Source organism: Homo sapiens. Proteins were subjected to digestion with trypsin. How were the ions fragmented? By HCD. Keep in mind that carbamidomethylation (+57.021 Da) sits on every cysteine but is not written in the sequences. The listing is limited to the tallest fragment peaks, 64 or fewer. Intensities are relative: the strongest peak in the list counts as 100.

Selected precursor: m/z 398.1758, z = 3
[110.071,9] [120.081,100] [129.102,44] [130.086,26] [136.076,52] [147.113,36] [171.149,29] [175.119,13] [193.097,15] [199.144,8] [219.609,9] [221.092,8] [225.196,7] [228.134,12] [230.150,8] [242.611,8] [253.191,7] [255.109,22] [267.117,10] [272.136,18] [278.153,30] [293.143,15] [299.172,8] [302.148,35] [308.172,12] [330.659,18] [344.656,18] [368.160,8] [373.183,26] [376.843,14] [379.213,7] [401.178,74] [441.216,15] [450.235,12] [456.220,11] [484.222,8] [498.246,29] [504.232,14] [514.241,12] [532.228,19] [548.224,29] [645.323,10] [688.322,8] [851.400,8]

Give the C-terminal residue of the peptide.
That is lysine (K).

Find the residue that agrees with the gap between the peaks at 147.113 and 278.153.
Gap: 131.040 | Match: methionine (M) | Residue mass: 131.040

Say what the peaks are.
147.113 y1 +K | 278.153 y2 +M | 441.216 y3 +Y | 272.136 b2 +DR | 401.178 b3 +E | 129.102 y1-H2O | 130.086 y1-NH3 | 255.109 b2-NH3 | 373.183 a3 | 376.843 p-CH4SO+++ | 193.097 int GY-CO | 221.092 int GY | 368.160 int FGY | 120.081 immonium F | 136.076 immonium Y

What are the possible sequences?
DREM[+15.9949]FGYMK
Estimated probability: 99%

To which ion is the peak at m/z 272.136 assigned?
mz=272.136; ion=b2; description=the first 2 residues (DR), charge 1+

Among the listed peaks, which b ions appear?
b2 and b3.